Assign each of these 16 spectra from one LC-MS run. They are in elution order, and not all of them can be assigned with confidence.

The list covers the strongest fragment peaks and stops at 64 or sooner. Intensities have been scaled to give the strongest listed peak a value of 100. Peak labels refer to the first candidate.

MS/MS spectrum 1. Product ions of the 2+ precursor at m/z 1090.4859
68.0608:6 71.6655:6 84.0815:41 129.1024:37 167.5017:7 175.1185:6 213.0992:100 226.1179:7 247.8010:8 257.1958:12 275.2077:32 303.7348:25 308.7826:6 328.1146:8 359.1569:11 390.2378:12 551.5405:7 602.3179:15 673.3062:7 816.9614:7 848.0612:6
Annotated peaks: 84.08 = imm. K-NH3; 129.10 = y1-H2O; 275.21 = y2; 602.32 = y5; 390.24 = y3; 257.20 = y2-H2O; 359.16 = b3; 328.11 = int. PDD; 673.31 = b6; 226.12 = b2-H2O
Candidate: KDDNTVDGDFEEVNPDDKK
Confidence: very likely, 90%
PTMs: none; Formula: C90H138N24O39; Share of listed intensity explained: 50%

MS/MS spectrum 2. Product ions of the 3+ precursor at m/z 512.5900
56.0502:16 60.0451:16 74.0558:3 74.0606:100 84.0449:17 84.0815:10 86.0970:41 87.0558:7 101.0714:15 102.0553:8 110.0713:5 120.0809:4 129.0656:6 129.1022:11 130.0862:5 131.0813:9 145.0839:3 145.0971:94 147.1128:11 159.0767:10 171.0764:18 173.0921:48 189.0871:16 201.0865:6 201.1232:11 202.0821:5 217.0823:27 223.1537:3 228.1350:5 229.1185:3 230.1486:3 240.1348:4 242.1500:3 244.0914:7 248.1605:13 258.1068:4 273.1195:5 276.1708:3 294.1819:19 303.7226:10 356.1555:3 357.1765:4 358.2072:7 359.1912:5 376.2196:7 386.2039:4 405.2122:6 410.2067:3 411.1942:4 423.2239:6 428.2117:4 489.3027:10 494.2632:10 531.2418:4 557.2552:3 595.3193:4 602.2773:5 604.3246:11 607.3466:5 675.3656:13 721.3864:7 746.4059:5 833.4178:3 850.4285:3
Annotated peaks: 74.06 = y1(2+); 86.10 = imm. L/I; 217.08 = b2; 84.04 = imm. Q-NH3; 189.09 = a2; 60.05 = imm. S; 101.07 = imm. Q; 675.37 = y6; 248.16 = y2; 129.10 = y1-H2O; 604.32 = y5; 147.11 = y1; 494.26 = y10-H2O(2+); 489.30 = y4; 84.08 = imm. K-NH3; 87.06 = imm. N; 376.22 = y3; 358.21 = y3-H2O; 602.28 = b6; 359.19 = y3-NH3; 273.12 = int. SNA; 746.41 = y7; 130.09 = y1-NH3; 258.11 = int. AAD; 531.24 = b5; 428.21 = int. ADLQ; 357.18 = int. DLQ; 386.20 = int. LSNA; 230.15 = y2-H2O
Candidate: TDLSNATSAADLQTK
Confidence: near certain, 99%
PTMs: none; Formula: C62H106N18O27; Share of listed intensity explained: 53%
Looks chimeric with: TAENLAEFK, charge 2, m/z 511.76; its peaks: 173.09 = b2; 294.18 = y2; 423.22 = y3; 607.35 = y5; 721.39 = y6; 850.43 = y7

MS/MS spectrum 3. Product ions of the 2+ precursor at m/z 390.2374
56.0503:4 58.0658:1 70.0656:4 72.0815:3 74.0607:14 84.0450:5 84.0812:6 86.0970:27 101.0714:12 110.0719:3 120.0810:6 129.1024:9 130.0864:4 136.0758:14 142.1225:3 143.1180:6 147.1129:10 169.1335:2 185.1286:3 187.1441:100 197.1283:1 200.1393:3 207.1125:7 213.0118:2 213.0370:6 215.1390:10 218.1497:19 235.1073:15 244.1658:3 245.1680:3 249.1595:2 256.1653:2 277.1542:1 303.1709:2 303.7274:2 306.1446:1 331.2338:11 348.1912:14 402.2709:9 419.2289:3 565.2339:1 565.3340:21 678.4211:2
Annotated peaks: 187.14 = a2; 86.10 = imm. L/I; 565.33 = y5; 218.15 = y2; 235.11 = int. YA; 136.08 = imm. Y; 348.19 = int. LYA; 74.06 = a1; 331.23 = y3; 215.14 = b2; 147.11 = y1; 402.27 = y4; 129.10 = y1-H2O; 207.11 = int. YA-CO; 84.08 = imm. K-NH3; 130.09 = y1-NH3; 200.14 = y2-H2O; 419.23 = int. YALA; 185.13 = int. AL; 249.16 = int. LY-CO; 256.17 = int. ALA; 678.42 = y6; 277.15 = int. LY; 197.13 = b2-H2O
Candidate: TLYALAK
Confidence: near certain, 99%
PTMs: none; Formula: C37H62N8O10; Share of listed intensity explained: 82%

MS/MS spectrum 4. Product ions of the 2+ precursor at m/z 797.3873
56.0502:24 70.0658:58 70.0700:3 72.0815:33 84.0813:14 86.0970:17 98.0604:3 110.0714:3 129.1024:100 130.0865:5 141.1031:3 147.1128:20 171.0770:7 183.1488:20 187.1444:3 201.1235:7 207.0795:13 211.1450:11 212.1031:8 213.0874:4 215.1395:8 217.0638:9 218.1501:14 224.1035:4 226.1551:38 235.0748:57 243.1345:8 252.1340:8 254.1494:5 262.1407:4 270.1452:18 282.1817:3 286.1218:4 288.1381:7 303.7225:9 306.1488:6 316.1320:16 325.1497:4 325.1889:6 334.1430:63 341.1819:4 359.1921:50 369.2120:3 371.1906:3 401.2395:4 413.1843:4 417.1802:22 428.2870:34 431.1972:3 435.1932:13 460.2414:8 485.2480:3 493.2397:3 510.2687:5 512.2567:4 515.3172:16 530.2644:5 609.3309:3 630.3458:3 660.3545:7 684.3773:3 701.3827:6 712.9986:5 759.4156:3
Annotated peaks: 129.10 = y1-H2O; 334.14 = b3; 70.07 = imm. P; 235.07 = b2; 428.29 = y4; 72.08 = imm. V; 417.18 = b4-H2O; 183.15 = int. PI-CO; 147.11 = y1; 270.15 = b3-CH4SO; 86.10 = imm. L/I; 316.13 = b3-H2O; 515.32 = y5; 84.08 = imm. K-NH3; 218.15 = y2; 435.19 = b4; 207.08 = a2; 211.15 = int. PI; 217.06 = b2-H2O; 215.14 = int. TL; 243.13 = int. LE; 201.12 = y2-NH3; 171.08 = b2-CH4SO; 701.38 = y7; 306.15 = a3; 130.09 = y1-NH3; 530.26 = b5-H2O; 401.24 = int. SVTL; 630.35 = y6; 371.19 = b4-CH4SO; 187.14 = int. TL-CO; 282.18 = int. PIA; 369.21 = int. SPIA
Candidate: M(+15.99)SVTLETDADSPIAK
Confidence: near certain, 99%
PTMs: oxidation on M1; Formula: C66H112N16O27S; Share of listed intensity explained: 72%

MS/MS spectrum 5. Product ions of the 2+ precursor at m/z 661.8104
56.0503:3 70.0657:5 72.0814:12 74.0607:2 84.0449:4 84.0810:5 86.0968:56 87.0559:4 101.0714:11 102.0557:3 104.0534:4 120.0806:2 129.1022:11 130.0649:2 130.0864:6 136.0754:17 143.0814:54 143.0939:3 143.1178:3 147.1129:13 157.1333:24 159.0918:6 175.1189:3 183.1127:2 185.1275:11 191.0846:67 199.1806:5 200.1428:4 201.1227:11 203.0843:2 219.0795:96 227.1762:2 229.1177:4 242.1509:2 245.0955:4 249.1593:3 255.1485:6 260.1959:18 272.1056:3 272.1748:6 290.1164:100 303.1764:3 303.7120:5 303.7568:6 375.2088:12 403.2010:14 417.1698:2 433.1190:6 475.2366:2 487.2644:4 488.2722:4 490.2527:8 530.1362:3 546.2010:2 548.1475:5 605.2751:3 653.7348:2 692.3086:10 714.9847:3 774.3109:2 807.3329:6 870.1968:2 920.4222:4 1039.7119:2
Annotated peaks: 290.12 = b3; 219.08 = b2; 191.08 = a2; 86.10 = imm. L/I; 157.13 = int. AI-CO; 260.20 = y2; 403.20 = b4; 147.11 = y1; 185.13 = int. AI; 201.12 = int. ID-CO; 129.10 = y1-H2O; 692.31 = y6; 490.25 = y4; 807.33 = y7; 433.12 = int. DSDD; 130.09 = y1-NH3; 84.08 = imm. K-NH3; 199.18 = int. II-CO; 229.12 = int. ID; 104.05 = imm. M; 920.42 = y8; 605.28 = y5; 272.11 = b3-H2O; 203.08 = int. MA; 227.18 = int. II
Candidate: SMAIIDSDDDLK
Confidence: near certain, 99%
PTMs: none; Formula: C54H91N13O23S; Share of listed intensity explained: 69%

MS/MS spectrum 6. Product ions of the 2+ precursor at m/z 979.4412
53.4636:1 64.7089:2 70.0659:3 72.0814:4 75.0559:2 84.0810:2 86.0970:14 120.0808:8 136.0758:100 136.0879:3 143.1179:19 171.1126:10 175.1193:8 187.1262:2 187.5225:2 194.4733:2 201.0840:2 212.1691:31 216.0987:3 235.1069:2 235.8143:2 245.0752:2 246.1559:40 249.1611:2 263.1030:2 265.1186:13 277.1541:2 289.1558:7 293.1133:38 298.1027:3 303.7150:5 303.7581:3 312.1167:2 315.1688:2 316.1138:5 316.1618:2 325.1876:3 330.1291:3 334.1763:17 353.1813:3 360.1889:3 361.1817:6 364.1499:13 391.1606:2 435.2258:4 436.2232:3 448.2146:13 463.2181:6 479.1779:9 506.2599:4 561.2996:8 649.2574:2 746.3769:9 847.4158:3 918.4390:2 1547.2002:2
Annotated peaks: 136.08 = imm. Y; 246.16 = y2; 293.11 = int. YE; 143.12 = a2; 334.18 = b3; 86.10 = imm. L/I; 265.12 = int. YE-CO; 364.15 = int. YEA; 448.21 = y4; 171.11 = b2; 479.18 = int. YEAD; 746.38 = y7; 120.08 = imm. F; 175.12 = y1; 561.30 = y5; 463.22 = b4; 361.18 = y3; 316.11 = int. EAD; 435.23 = a4; 298.10 = int. EAD-H2O; 847.42 = y8; 263.10 = int. DF; 277.15 = int. IY; 249.16 = int. IY-CO; 235.11 = int. DF-CO; 245.08 = int. DE; 316.16 = b3-H2O
Candidate: GIYEADFDEATGQLSDAR
Confidence: near certain, 99%
PTMs: none; Formula: C83H124N22O33; Share of listed intensity explained: 77%

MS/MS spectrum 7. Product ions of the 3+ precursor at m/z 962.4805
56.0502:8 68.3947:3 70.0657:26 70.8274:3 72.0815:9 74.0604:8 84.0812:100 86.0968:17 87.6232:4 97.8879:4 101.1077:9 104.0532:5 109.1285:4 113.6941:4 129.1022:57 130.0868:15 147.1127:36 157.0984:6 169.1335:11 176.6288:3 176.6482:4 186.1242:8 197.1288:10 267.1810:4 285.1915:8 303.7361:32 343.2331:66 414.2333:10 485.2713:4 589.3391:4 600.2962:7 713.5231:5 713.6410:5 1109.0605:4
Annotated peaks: 84.08 = imm. K-NH3; 343.23 = y3; 129.10 = y1-H2O; 147.11 = y1; 70.07 = imm. P; 86.10 = imm. L/I; 130.09 = y1-NH3; 169.13 = int. PV-CO; 197.13 = int. PV; 414.23 = b4; 72.08 = imm. V; 101.11 = a1; 285.19 = b3; 74.06 = y1(2+); 186.12 = b2; 600.30 = b6; 157.10 = int. GV; 104.05 = imm. M; 485.27 = b5; 267.18 = b3-H2O
Candidate: KGVEADSVTISEDYRPDFMLSTTPVK
Confidence: very likely, 90%
PTMs: none; Formula: C126H201N31O44S; Share of listed intensity explained: 83%

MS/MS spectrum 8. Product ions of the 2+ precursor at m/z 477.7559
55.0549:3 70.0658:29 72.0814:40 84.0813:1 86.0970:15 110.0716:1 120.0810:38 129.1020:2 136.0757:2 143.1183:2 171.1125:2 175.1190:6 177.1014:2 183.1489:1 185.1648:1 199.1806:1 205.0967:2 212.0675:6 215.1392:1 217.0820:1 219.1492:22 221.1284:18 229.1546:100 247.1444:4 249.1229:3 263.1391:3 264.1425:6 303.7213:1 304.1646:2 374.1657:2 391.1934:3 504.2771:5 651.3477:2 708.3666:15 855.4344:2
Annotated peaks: 72.08 = imm. V; 120.08 = imm. F; 219.15 = a2; 86.10 = imm. L/I; 708.37 = y6; 175.12 = y1; 504.28 = y4; 247.14 = b2; 391.19 = y3; 205.10 = int. FG; 651.35 = b6; 304.16 = b3; 177.10 = int. FG-CO; 374.17 = y3-NH3; 855.43 = y7; 217.08 = int. SE
Candidate: VFGFLSER
Confidence: near certain, 99%
PTMs: none; Formula: C45H67N11O12; Share of listed intensity explained: 46%

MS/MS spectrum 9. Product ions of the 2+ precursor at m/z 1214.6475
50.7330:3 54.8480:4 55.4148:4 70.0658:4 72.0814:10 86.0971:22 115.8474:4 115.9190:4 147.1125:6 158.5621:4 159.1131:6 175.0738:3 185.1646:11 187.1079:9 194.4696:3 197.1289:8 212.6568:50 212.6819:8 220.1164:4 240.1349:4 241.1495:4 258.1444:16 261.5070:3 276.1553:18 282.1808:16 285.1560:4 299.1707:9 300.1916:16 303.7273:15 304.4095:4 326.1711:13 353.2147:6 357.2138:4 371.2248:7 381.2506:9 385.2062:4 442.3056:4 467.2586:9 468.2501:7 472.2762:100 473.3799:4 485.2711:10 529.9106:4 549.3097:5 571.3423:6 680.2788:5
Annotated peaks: 472.28 = y4; 86.10 = imm. L/I; 276.16 = y2; 258.14 = y2-H2O; 282.18 = b3-H2O; 300.19 = b3; 326.17 = int. PVE; 185.16 = a2; 72.08 = imm. V; 187.11 = int. VS; 381.25 = b4-H2O; 299.17 = int. ANL; 197.13 = int. VP; 571.34 = y5; 159.11 = int. VS-CO; 147.11 = y1; 357.21 = y3-H2O; 285.16 = int. VAN; 70.07 = imm. P
Candidate: LVSVANLQVEESTLTGESVPVEK
Confidence: toss-up, 60%

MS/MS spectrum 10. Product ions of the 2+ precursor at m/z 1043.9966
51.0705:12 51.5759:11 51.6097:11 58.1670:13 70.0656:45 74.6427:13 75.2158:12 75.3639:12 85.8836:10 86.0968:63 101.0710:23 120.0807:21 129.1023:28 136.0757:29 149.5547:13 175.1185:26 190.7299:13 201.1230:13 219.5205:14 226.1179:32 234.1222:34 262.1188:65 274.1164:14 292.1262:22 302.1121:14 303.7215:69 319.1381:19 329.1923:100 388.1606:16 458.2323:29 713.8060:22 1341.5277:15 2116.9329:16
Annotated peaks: 329.19 = y3; 262.12 = b2; 86.10 = imm. L/I; 70.07 = imm. P; 234.12 = a2; 458.23 = y4; 136.08 = imm. Y; 175.12 = y1; 101.07 = imm. Q; 292.13 = int. YQ; 120.08 = imm. F; 319.14 = b3; 388.16 = b4-H2O; 302.11 = b3-NH3
Candidate: NFGSYQALDNVSFSVEPGR
Confidence: very likely, 90%
PTMs: none; Formula: C92H135N25O31; Share of listed intensity explained: 60%

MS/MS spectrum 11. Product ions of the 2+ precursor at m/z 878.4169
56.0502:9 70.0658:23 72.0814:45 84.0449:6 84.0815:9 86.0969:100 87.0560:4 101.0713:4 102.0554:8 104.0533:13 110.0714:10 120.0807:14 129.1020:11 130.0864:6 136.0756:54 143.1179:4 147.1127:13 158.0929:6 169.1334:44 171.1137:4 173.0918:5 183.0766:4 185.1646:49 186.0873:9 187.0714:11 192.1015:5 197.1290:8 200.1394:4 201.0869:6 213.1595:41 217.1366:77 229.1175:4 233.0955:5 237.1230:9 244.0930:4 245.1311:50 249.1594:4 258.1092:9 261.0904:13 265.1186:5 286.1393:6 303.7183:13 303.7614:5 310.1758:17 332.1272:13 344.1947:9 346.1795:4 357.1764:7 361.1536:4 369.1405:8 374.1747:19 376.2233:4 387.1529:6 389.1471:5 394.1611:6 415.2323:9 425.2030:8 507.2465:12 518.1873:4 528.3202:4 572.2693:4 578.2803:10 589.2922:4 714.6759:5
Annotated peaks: 86.10 = imm. L/I; 136.08 = imm. Y; 185.16 = a2; 72.08 = imm. V; 213.16 = b2; 310.18 = y2; 120.08 = imm. F; 104.05 = imm. M; 147.11 = y1; 129.10 = y1-H2O; 84.08 = imm. K-NH3; 237.12 = int. YT-CO; 425.20 = y3; 357.18 = int. IDQ; 84.04 = imm. Q-NH3; 130.09 = y1-NH3; 265.12 = int. YT; 229.12 = int. ID; 572.27 = y4; 244.09 = int. DQ; 376.22 = b3; 101.07 = imm. Q
Candidate: VLYTGM(+15.99)IDQFFDYK
Confidence: very likely, 90%
PTMs: oxidation on M6; Formula: C83H118N16O24S; Share of listed intensity explained: 48%

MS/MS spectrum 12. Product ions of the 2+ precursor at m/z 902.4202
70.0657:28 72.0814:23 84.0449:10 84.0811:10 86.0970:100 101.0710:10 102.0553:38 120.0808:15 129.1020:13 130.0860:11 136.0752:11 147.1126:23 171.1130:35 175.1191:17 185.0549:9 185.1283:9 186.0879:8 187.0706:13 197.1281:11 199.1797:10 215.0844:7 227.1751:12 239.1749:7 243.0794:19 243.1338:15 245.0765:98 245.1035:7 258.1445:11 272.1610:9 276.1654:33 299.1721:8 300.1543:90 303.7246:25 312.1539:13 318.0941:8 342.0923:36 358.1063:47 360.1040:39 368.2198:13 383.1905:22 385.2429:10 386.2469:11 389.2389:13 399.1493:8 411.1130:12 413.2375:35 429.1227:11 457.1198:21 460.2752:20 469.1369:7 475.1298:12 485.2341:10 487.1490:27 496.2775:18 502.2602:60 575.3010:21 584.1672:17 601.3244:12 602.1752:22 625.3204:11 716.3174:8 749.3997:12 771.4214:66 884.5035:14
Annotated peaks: 86.10 = imm. L/I; 300.15 = int. DAL; 771.42 = y7; 358.11 = b3-NH3; 360.10 = int. DED; 102.06 = imm. E; 342.09 = int. DED-H2O; 70.07 = imm. P; 487.15 = b4-NH3; 72.08 = imm. V; 147.11 = y1; 383.19 = int. PVDA; 602.18 = b5-NH3; 575.30 = y5; 460.28 = y4; 243.08 = b2-NH3; 496.28 = int. PVDAL; 884.50 = y8; 312.15 = int. PVD; 389.24 = y3; 129.10 = y1-H2O; 475.13 = int. DEDD; 258.14 = y2-H2O; 130.09 = y1-NH3; 625.32 = int. PVDALE; 84.04 = imm. E-H2O; 101.07 = a1; 84.08 = imm. K-NH3; 318.09 = int. DDS
Candidate: QMDEDDSVLPVDALEK
Confidence: very likely, 90%
PTMs: none; Formula: C75H122N18O31S; Share of listed intensity explained: 56%

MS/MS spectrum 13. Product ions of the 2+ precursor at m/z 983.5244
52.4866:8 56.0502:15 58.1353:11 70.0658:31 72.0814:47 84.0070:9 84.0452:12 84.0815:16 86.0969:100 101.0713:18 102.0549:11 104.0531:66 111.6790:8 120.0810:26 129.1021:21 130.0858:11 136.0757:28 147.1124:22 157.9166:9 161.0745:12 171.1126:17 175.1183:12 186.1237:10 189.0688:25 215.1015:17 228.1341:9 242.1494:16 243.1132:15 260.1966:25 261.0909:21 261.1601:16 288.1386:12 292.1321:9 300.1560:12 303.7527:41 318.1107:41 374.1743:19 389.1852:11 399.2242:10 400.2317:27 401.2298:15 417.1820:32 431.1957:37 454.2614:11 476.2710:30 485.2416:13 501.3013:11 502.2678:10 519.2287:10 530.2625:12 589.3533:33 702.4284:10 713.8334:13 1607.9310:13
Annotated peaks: 86.10 = imm. L/I; 104.05 = imm. M; 72.08 = imm. V; 318.11 = int. GME; 431.20 = int. GMEL; 589.35 = y5; 417.18 = b4; 70.07 = imm. P; 476.27 = y4; 136.08 = imm. Y; 120.08 = imm. F; 189.07 = int. GM; 260.20 = y2; 147.11 = y1; 261.09 = int. ME; 129.10 = a2; 374.17 = int. MEL; 101.07 = imm. Q; 84.08 = imm. K-NH3; 261.16 = int. LF; 530.26 = b5; 84.05 = imm. E-H2O; 288.14 = b3; 161.07 = int. GM-CO; 102.05 = imm. E; 130.09 = y1-NH3; 389.19 = a4; 502.27 = a5
Candidate: VGMELFYQAGPAIITDLK
Confidence: very likely, 90%
PTMs: none; Formula: C91H144N20O26S; Share of listed intensity explained: 68%

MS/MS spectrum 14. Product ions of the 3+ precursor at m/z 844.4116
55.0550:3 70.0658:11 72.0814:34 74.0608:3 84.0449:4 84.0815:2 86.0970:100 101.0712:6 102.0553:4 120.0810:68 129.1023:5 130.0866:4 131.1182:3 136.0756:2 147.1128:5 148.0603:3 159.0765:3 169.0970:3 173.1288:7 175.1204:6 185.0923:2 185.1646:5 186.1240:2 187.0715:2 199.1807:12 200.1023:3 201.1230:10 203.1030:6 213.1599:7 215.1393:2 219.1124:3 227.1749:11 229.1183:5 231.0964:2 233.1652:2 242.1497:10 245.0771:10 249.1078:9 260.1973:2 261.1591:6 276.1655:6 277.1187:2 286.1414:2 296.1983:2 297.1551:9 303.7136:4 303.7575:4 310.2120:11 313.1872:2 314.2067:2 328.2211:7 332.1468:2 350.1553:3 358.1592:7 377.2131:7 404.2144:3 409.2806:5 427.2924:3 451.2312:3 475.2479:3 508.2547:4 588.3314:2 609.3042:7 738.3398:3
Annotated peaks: 86.10 = imm. L/I; 120.08 = imm. F; 72.08 = imm. V; 242.15 = b2; 201.12 = int. VE-CO; 377.21 = y3; 609.30 = y5; 213.16 = int. LV; 276.17 = y2; 101.07 = imm. Q; 175.12 = y1; 203.10 = int. TT; 261.16 = int. FL; 229.12 = int. VE; 185.16 = int. LV-CO; 84.04 = imm. E-H2O; 508.25 = y4; 102.06 = imm. E; 200.10 = int. QA; 159.08 = int. EG-CO; 738.34 = y6; 219.11 = int. FA; 74.06 = imm. T; 231.10 = int. ET; 185.09 = int. TT-H2O; 187.07 = int. EG; 233.17 = int. FL-CO; 286.14 = int. VEG; 277.12 = int. EF; 313.19 = b3
Candidate: LQAQNQFAAFLVEGEFETMTTR
Confidence: very likely, 90%
PTMs: none; Formula: C112H171N29O36S; Share of listed intensity explained: 66%

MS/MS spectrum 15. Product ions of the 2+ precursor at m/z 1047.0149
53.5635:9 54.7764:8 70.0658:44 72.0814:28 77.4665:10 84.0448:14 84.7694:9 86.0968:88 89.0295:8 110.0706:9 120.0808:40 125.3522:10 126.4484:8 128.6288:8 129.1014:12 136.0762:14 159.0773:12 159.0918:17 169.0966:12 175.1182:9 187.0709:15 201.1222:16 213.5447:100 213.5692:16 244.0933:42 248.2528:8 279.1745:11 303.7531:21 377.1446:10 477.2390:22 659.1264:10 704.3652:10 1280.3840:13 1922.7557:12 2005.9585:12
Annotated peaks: 86.10 = imm. L/I; 244.09 = b3; 120.08 = imm. F; 72.08 = imm. V; 477.24 = y5; 187.07 = b2; 84.04 = imm. E-H2O; 159.08 = a2; 704.37 = y7; 377.14 = int. FND; 175.12 = y1
Candidate: DAGLSFNDIDEVILNGGSTR
Confidence: very likely, 90%
PTMs: none; Formula: C88H141N25O34; Share of listed intensity explained: 42%

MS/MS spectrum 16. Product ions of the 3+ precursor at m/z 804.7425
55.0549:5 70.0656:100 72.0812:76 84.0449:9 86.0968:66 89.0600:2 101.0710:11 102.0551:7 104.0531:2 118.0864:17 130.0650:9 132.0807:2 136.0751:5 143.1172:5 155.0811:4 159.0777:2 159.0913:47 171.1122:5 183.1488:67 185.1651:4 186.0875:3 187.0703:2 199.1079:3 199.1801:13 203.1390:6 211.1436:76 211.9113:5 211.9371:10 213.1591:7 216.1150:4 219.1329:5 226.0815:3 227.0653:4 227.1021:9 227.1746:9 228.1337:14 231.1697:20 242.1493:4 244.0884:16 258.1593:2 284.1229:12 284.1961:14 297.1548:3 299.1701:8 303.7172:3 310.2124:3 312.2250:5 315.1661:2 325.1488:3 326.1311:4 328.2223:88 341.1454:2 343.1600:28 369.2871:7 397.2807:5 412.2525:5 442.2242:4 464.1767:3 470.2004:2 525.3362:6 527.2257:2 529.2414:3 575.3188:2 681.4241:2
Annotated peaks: 70.07 = imm. P; 328.22 = y3; 211.14 = int. PL; 72.08 = imm. V; 183.15 = int. PL-CO; 86.10 = imm. L/I; 159.09 = imm. W; 343.16 = int. VQD; 231.17 = y2; 118.09 = y1; 228.13 = int. VQ; 284.20 = b3; 199.18 = a2; 284.12 = int. EGP; 101.07 = imm. Q; 227.17 = b2; 227.10 = int. PE; 84.04 = imm. E-H2O; 299.17 = int. GIQ; 369.29 = a4; 213.16 = y2-H2O; 102.06 = imm. E; 525.34 = b5; 397.28 = b4; 136.08 = imm. Y; 412.25 = int. IGIQ; 143.12 = int. IG-CO; 171.11 = int. IG; 155.08 = int. GP; 242.15 = int. IQ; 529.24 = int. WVQD; 310.21 = y3-H2O; 464.18 = int. QYGD; 199.11 = int. PE-CO; 470.20 = int. PEGW; 187.07 = int. EG; 341.15 = int. GPEG; 159.08 = int. EG-CO
Candidate: LIGIQYGDQEGPEGWVQDVPLV
Confidence: very likely, 90%
PTMs: none; Formula: C110H166N26O35; Share of listed intensity explained: 87%

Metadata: Organism(s): Fructobacillus tropaeoli. The study examines how the lactic acid bacterium Fructobacillus tropaeoli CRL 2034 makes selenoproteins. Cells were grown with 0 or 5 ppm selenium, and their cell-free extracts were separated by size-exclusion chromatography with selenium detection by ICP-MS. The main selenium peak was then digested and analysed by shotgun proteomics. Recorded for this sample: strain: CRL 2034; material: cell-free extract; medium: MRSf; time: 24 h growth; extract: size-exclusion chromatography selenium peak fraction, trypsin digest. enzyme=trypsin. Acquisition details: instrument Q Exactive HF, fragmentation HCD.